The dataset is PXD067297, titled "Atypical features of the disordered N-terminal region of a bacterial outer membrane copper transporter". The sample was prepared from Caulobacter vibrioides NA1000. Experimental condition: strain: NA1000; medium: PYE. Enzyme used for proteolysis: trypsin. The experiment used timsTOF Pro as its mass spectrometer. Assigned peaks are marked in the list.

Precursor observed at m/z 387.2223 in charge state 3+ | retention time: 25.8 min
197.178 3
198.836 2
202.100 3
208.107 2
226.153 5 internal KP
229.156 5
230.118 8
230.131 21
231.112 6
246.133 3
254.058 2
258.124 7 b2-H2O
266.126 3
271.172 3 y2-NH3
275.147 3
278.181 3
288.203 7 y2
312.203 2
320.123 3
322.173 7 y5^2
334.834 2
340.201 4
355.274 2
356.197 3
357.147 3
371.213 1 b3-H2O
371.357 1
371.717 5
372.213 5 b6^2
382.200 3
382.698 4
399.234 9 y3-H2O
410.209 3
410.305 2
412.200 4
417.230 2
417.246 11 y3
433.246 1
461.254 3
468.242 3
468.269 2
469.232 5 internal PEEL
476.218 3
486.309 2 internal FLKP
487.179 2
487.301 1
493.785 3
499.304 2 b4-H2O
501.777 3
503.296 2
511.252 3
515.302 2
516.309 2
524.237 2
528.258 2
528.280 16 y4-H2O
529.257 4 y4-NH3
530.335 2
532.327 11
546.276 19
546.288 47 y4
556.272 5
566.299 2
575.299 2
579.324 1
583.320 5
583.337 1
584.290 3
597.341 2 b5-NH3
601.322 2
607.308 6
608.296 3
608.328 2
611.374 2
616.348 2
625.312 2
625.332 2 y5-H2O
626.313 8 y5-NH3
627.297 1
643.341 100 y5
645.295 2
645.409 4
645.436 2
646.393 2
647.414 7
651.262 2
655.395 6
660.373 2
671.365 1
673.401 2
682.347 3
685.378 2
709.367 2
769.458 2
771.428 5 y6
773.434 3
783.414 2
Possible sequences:
1) QFLKPEELR - near certain
Modified residues: none; Calculated monoisotopic mass: 1158.6397 Da; Mass error: +4.6 ppm; Taxon: Caulobacter vibrioides; Order not shown by the fragments: Q1-L3, L8-R9